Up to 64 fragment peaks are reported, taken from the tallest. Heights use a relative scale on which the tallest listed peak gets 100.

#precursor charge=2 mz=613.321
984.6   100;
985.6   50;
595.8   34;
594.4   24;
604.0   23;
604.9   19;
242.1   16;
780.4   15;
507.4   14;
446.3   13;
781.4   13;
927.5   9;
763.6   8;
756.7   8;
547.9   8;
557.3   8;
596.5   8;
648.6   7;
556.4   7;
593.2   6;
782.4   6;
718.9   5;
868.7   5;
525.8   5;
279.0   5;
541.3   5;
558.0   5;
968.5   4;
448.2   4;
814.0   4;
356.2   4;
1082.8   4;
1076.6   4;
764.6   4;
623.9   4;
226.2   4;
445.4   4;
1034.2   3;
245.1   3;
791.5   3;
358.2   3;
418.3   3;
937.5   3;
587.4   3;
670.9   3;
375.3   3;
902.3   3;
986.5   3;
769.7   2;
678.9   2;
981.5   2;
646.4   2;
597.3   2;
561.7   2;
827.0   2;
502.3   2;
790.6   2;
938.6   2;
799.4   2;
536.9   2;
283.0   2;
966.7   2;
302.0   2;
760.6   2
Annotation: 507.4: y5, 594.4: y6 +S, 780.4: y7 +W, 927.5: y8 +F, 984.6: y9 +G, 242.1: b2 +LQ, 446.3: b4 +GF, 790.6: b7 +WSA, 937.5: b8 +F, 547.9: y10-H2O 2+, 938.6: b8 iso1, 985.6: y9 iso1
Proposed peptide: LQGFWSAFAAK (0.99)
Mods: none; Formula: C60H84N14O14; Matched intensity: 48%; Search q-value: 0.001; Measured neutral mass: 1224.627 Da

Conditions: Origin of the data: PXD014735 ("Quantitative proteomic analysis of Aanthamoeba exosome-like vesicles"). Sample source (organism): Acanthamoeba castellanii. EVs isolated from cell-free PYG culture medium by centrifugation and exosome isolation reagent; 10 µg protein reduced, alkylated, trypsin digested in solution, desalted; nanoLC-LTQ-Orbitrap, CID, label-free. Conditions of this sample: strain: ATCC 30010; material: extracellular vesicles from culture supernatant; medium: PYG medium (proteose peptone yeast extract glucose); extract: exosome-like vesicle protein, trypsin digest, desalted. Enzyme used for proteolysis: trypsin. Instrument: LTQ Orbitrap, CID. Fragment masses are of low resolution, good to about 0.5 m/z.